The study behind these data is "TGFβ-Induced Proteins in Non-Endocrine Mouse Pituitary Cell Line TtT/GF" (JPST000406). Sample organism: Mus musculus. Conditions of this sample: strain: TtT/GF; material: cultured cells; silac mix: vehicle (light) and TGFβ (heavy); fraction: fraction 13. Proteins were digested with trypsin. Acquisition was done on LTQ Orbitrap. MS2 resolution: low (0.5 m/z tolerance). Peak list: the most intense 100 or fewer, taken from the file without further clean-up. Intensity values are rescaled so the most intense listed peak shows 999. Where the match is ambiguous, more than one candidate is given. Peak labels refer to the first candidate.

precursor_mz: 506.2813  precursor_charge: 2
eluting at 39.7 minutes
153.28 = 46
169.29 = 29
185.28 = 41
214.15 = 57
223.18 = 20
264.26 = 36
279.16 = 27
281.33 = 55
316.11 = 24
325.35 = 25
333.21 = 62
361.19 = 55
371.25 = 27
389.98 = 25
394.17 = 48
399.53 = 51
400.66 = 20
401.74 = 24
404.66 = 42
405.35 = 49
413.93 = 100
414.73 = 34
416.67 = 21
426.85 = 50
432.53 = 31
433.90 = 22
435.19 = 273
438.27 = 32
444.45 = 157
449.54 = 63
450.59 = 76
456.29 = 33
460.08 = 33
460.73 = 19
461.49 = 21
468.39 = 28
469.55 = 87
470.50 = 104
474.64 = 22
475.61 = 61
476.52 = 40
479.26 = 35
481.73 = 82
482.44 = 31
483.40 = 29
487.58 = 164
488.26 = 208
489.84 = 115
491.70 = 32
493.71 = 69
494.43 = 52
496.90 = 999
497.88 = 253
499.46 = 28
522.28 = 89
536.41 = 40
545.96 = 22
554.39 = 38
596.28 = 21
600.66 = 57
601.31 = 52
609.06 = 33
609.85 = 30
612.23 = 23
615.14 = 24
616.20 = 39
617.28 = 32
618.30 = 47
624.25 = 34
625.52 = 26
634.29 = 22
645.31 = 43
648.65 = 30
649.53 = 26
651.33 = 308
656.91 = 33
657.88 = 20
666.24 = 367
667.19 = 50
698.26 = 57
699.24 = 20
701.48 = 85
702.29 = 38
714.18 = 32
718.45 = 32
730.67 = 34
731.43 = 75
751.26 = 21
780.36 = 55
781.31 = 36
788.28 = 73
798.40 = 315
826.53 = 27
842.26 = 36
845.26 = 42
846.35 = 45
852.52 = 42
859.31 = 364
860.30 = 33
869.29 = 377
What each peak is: 394.17 = y3 +LQK(+6), 522.28 = y4 +Q, 651.33 = y5 +E, 798.40 = y6 +F, 869.29 = y7 +A, 435.19 = y7++, 214.15 = b3 +AAA, 361.19 = b4 +F, 618.30 = b6 +EQ, 731.43 = b7 +L, 859.31 = b8 +Q, 496.90 = p-H2O++, 860.30 = b8 iso1
Peptide candidates: {"AAAFEQLQK(+6)": "99%"}
Molecular formula: C39[13C]6H72N12O14; Mass error: -1.2 ppm; Matched intensity: 40%; Bonds covered: 7 of 8; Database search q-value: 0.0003; Precursor neutral mass: 1010.548 Da